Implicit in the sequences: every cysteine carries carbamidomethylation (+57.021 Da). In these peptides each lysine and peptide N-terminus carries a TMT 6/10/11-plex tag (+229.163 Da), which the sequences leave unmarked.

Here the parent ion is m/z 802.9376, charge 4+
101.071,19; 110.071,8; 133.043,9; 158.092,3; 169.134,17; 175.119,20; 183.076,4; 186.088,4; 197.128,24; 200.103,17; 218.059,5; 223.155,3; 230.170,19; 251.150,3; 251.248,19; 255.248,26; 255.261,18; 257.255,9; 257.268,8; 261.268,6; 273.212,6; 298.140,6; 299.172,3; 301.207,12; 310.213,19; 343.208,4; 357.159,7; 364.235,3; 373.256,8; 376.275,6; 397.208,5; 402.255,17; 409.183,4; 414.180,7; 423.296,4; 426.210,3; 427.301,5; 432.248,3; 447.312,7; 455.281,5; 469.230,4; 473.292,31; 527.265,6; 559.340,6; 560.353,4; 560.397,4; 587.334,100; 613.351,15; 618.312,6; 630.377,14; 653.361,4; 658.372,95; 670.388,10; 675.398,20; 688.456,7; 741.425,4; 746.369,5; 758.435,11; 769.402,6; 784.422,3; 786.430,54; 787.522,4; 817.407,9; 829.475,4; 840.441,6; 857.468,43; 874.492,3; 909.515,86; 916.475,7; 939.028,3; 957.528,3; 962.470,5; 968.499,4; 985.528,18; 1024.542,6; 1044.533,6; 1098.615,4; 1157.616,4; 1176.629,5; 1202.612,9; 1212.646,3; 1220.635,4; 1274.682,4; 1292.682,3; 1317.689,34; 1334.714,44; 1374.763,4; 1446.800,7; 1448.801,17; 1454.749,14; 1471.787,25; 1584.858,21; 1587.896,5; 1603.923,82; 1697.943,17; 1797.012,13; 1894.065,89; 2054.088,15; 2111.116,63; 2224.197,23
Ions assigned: y1 175.12 | y3 373.26 | y6 670.39 | y7 741.43 | y9 909.52 | y10 1024.54 | y13 1334.71 | y14 1471.79 | y15 1584.86 | y16 1697.94 | y17 1797.01 | y18 1894.07 | y19 2054.09 | y20 2111.12 | y21 2224.20 | y22(2+) 1176.63 | b1 301.21 | b2 402.26 | b3 473.29 | b4 587.33 | b5 658.37 | b6 786.43 | b7 857.47 | b8 985.53 | b9 1098.62 | y1-NH3 158.09 | y6-NH3 653.36 | y12-NH3 1220.64 | y13-NH3 1317.69 | y15-NH3(2+) 784.42 | y18-NH3(2+) 939.03 | b3-H2O 455.28 | b6-NH3 769.40 | b7-NH3 840.44 | b8-NH3 968.50 | a1 273.21 | a4 559.34 | a5 630.38 | a6 758.44 | a7 829.48 | a8 957.53 | internal-PV-CO 169.13 | internal-AN 186.09 | internal-PV 197.13 | internal-AQ 200.10 | internal-GC 218.06 | internal-IH-CO 223.16 | internal-IH 251.15 | internal-PAE 298.14 | internal-QLG 299.17 | internal-PVI 310.21 | internal-CPV 357.16 | internal-IIH 364.24 | internal-PAEV 397.21 | internal-GCPV 414.18 | internal-PVII 423.30 | internal-PGRD 426.21 | internal-PVIIH 560.35 | imm Q 101.07 | imm H 110.07 | imm C(cam) 133.04 | cleaved tag 230.17
Proposed peptide: ATANAQAQLGCPVIIHPGRDPAAPAEVVR, very high, 99%
Molecular formula: C136[13C]4H231N42[15N]O41S
Cleavages seen: 22 of 28
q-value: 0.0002
Protein's organism: Cyprinodon variegatus
Stretches of unproven order: P17-R19, P21-A22, P24-E26

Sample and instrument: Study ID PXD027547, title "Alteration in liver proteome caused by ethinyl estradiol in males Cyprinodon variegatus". Organism of origin: Cyprinodon variegatus. Conditions of this sample: run type: fraction series; material: liver; sex: male; TMT mix: 5 ethinyl estradiol 100 ng/L pools and 5 solvent control (DMSO) pools; time: 7 days exposure. Digest: trypsin. Analysis was carried out on LTQ Orbitrap Elite.